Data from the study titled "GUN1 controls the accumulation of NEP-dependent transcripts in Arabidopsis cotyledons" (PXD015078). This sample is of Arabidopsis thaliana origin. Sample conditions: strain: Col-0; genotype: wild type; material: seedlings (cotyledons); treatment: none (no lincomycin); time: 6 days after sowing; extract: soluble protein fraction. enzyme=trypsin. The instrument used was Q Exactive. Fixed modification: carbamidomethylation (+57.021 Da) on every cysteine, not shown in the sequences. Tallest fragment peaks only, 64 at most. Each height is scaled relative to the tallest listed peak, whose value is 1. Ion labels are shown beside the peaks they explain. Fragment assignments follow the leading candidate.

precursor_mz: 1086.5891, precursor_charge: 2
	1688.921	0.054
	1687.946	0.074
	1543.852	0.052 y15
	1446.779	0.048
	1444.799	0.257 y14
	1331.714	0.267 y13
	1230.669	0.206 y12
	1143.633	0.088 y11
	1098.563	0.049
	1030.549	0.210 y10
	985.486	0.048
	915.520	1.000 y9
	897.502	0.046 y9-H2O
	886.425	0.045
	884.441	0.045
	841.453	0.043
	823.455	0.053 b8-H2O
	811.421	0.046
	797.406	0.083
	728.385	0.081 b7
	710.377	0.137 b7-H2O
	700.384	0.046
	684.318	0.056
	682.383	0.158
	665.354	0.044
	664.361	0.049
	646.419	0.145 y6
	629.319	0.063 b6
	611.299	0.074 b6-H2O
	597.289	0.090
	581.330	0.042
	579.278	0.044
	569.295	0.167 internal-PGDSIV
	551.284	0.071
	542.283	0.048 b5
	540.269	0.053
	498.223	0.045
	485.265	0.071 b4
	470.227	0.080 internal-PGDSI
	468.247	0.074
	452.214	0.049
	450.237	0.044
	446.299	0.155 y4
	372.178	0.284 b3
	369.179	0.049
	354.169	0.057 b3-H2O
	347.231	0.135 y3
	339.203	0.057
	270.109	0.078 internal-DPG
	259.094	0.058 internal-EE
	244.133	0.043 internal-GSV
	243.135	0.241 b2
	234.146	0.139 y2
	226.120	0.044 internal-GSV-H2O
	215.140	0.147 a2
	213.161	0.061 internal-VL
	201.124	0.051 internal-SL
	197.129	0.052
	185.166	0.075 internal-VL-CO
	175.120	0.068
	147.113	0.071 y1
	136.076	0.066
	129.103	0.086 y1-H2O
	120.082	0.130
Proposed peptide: LEELGSVLTSLDPGDSIVISK
Confidence in the match: 0.99
Chemical formula: C95H162N22O35 | Calculated monoisotopic mass: 2171.1573 Da | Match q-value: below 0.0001 | Order not shown by the fragments: L1-E2, P13-D15, S16-I17